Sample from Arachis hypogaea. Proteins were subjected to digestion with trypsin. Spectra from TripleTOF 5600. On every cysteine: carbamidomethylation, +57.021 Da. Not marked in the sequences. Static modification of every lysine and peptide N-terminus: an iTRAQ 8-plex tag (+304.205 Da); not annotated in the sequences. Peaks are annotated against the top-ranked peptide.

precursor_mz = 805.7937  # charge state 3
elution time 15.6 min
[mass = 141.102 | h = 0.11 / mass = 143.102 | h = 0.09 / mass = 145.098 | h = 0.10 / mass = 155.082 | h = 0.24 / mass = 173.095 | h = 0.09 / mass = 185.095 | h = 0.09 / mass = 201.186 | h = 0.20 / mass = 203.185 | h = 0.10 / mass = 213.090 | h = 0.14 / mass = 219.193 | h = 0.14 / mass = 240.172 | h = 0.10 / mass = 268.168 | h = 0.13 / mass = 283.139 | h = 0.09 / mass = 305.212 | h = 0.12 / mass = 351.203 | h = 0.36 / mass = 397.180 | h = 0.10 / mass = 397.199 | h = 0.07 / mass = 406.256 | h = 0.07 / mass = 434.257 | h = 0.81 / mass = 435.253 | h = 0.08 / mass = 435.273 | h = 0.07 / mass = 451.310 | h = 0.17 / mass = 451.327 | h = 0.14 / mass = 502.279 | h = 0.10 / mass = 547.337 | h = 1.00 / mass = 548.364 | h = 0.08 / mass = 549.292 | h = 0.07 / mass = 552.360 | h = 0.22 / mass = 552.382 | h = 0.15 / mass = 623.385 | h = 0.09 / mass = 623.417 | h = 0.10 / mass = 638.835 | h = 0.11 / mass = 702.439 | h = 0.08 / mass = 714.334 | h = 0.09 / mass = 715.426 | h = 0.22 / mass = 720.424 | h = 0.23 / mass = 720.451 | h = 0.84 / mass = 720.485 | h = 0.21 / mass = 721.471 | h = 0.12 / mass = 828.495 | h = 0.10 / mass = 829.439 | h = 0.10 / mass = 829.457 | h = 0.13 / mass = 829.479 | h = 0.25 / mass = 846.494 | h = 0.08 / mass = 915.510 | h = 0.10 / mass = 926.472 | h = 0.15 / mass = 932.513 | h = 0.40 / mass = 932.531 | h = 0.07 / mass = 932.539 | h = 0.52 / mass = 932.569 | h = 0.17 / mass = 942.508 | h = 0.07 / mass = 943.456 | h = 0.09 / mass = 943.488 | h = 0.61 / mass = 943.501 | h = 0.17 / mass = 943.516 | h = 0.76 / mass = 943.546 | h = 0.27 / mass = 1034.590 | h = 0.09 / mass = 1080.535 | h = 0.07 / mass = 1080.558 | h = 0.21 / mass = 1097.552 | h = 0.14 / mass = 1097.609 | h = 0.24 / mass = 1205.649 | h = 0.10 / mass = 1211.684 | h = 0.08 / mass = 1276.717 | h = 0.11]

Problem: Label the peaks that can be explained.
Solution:
155.08: int(PG)
283.14: int(PAN)
305.21: intact tag
397.18: int(PANN)
406.26: a1
434.26: b1
451.31: y1
547.34: b2
552.36: y2
702.44: y4-H2O
715.43: b4
720.45: y4
829.48: b5
915.51: y6-NH3
926.47: b6-NH3
932.54: y6
943.52: b6
1080.56: b8-NH3
1097.61: b8
1205.65: y9

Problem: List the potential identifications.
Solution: ELPANNPGLTATPDPATK, probability 99%

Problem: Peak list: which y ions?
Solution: y1, y2, y4, y6 and y9.

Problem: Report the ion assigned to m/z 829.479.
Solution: m/z 829.479, ion b5, the first 5 residues (ELPAN), charge 1+.

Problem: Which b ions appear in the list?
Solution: b1, b2, b4, b5, b6 and b8.

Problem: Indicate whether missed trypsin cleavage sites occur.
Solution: Zero.